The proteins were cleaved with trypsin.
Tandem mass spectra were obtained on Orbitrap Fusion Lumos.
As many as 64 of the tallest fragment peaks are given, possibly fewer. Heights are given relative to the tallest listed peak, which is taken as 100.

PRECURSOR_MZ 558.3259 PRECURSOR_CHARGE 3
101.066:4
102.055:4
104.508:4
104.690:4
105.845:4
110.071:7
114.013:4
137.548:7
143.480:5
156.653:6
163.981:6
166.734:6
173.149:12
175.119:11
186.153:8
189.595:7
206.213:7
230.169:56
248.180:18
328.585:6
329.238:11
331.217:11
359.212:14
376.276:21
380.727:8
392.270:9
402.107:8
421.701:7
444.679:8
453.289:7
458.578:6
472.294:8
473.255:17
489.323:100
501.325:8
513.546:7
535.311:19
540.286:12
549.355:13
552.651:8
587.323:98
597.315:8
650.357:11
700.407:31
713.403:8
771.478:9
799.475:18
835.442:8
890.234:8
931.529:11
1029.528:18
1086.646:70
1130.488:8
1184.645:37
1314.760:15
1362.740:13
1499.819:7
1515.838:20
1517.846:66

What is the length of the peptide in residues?
It contains 10 residues.

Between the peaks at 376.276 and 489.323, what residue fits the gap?
The gap comes to 113.047. The residue that fits is proline (P) with oxidation, residue mass 113.048.

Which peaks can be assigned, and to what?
[(376.28, "y(1)"), (489.32, "y(2)"), (380.73, "y(4)²⁺"), (1086.65, "y(7)"), (1314.76, "y(9)"), (359.21, "b(1)"), (472.29, "b(2)"), (587.32, "b(3)"), (700.41, "b(4)"), (799.48, "b(5)"), (535.31, "b(7)²⁺"), (1184.65, "b(8)"), (331.22, "a(1)"), (771.48, "a(5)"), (552.65, "p-NH3³⁺"), (102.06, "immonium E"), (230.17, "intact tag")]

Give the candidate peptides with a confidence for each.
- (tmt)-EIDLVNRDP(ox)K(tmt) (90%)

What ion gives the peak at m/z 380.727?
The ion y(4)²⁺ gives the peak at m/z 380.727; it corresponds to the last 4 residues (RDPK), charge 2+.

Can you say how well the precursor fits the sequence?
Since the calculated m/z is 558.3260, the error works out to -0.2 ppm.

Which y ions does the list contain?
y1, y2, y4, y7 and y9.